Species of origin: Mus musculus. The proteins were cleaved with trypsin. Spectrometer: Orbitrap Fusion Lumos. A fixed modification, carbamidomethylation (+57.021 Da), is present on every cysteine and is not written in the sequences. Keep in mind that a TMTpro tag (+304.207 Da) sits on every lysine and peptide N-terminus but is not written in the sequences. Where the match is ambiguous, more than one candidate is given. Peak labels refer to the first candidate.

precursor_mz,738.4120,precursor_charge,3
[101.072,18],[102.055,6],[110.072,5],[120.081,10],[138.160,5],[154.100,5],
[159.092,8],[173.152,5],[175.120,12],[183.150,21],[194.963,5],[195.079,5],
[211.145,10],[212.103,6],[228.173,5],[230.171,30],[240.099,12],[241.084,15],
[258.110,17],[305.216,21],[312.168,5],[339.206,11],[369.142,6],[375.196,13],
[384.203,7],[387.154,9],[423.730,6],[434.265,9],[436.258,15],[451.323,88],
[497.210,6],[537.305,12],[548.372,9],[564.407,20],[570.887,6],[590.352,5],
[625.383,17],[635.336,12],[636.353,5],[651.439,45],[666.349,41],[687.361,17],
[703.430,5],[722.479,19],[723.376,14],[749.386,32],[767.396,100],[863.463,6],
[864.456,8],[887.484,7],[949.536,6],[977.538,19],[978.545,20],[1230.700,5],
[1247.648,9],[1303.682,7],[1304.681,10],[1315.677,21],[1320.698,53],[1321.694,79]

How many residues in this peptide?
The peptide is 14 residues long.

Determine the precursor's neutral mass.
Multiplying (m/z − 1.00728) by 3 gives a neutral mass of 2212.214 Da.

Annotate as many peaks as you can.
  451.323 y1
  564.407 y2
  651.439 y3
  722.479 y4
  436.258 b1
  537.305 b2
  666.349 b3
  767.396 b4
  864.456 b5
  977.538 b6
  749.386 b4-H2O
  949.536 a6
  339.206 internal PIQ
  369.142 internal QEE-H2O
  387.154 internal QEE
  101.072 imm. Q
  102.055 imm. E
  305.216 whole tag
  978.545 b6 isotope

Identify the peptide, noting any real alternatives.
MTETPIQEEQASIK
Estimated confidence: fairly high
Close rivals: n/a